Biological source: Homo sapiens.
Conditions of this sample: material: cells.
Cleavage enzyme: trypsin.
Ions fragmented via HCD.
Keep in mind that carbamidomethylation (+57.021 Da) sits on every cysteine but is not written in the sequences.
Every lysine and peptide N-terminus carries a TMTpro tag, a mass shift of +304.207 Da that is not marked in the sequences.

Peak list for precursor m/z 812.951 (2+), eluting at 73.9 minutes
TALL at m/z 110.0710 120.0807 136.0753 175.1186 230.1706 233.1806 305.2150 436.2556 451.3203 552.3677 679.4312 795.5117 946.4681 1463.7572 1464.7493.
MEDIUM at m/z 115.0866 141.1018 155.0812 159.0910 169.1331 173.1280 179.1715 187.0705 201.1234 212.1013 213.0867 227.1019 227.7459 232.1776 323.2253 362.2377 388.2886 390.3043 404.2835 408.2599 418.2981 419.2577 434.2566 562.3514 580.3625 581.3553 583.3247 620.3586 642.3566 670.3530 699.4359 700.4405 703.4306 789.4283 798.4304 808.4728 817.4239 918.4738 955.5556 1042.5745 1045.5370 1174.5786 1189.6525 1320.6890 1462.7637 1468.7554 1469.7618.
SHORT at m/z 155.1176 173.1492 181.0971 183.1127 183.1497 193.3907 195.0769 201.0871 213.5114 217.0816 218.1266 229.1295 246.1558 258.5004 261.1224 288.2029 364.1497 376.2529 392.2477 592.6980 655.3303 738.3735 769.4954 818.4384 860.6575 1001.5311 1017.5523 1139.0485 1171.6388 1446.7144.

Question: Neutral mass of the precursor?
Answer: Evaluating 2 × (m/z − 1.00728) gives 1623.887 Da.

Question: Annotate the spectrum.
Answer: 451.3203 y1 +K, 580.3625 y2 +E, 679.4312 y3 +V, 808.4728 y4 +E, 1042.5745 y6 +SF, 1189.6525 y7 +F, 436.2556 b1 +M, 583.3247 b2 +F, 670.3530 b3 +S, 817.4239 b4 +F, 946.4681 b5 +E, 1045.5370 b6 +V, 1174.5786 b7 +E, 562.3514 y2-H2O, 1171.6388 y7-H2O, 408.2599 a1, 642.3566 a3, 789.4283 a4, 918.4738 a5, 364.1497 int SFE, 120.0807 F immonium, 305.2150 intact tag

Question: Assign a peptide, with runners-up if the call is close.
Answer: MFSFEVEK [0.99]

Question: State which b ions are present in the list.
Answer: b1, b2, b3, b4, b5, b6 and b7.

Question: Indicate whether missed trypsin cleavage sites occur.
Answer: No, none.

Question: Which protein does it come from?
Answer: Threonine--tRNA ligase 1, cytoplasmic (TARS1, P26639), residues 396 to 403.